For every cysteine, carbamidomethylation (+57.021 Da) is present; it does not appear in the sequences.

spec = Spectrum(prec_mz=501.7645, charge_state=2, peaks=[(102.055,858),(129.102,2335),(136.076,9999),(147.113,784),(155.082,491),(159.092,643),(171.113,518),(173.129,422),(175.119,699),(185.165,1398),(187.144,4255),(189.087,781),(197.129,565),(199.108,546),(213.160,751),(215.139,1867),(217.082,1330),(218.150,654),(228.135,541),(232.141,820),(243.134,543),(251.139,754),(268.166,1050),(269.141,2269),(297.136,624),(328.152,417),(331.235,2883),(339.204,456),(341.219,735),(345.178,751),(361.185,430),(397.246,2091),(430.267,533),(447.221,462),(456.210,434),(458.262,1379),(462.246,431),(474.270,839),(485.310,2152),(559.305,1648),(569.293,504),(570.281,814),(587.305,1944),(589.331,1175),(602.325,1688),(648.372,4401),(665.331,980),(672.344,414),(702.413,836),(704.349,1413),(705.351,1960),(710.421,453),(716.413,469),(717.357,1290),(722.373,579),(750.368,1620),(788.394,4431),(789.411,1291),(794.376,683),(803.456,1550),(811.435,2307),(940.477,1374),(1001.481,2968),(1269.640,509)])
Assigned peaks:
* 102.06 = imm(E)
* 175.12 = y1+
* 187.14 = a2+
* 197.13 = b2-H2O+
* 215.14 = b2+
* 232.14 = y2+
* 268.17 = b3-H2O+
* 361.19 = y3+
* 474.27 = y4+
* 602.33 = y5+
* 717.36 = y6+
* 788.39 = y7+
Peptide matches: {"TLADQLEGR": "99%"}
Mods: none
Precursor mass error: +0.3 ppm
Matched intensity: 22%
Bonds covered: 7 of 8
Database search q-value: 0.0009
Species: Mus musculus
Neutral mass: 1001.514 Da
Order not shown by the fragments: T1-L2

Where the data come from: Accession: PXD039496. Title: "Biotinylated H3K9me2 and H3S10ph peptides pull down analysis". The sample comes from Mus musculus. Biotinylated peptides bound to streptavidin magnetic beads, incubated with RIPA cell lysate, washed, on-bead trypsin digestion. Experimental condition: strain: EGFP-SSC cell line; material: spermatogonial stem cell lysate; treatment: H3S10ph peptide bait; time: 48 h differentiation co-culture; extract: biotin-streptavidin peptide pull-down, on-bead digest. Peptides were produced with trypsin as the protease. The mass spectrometer used for acquisition was Orbitrap Fusion Lumos. Fragment peaks have been charge-reduced to 1+ wherever their charge could be determined.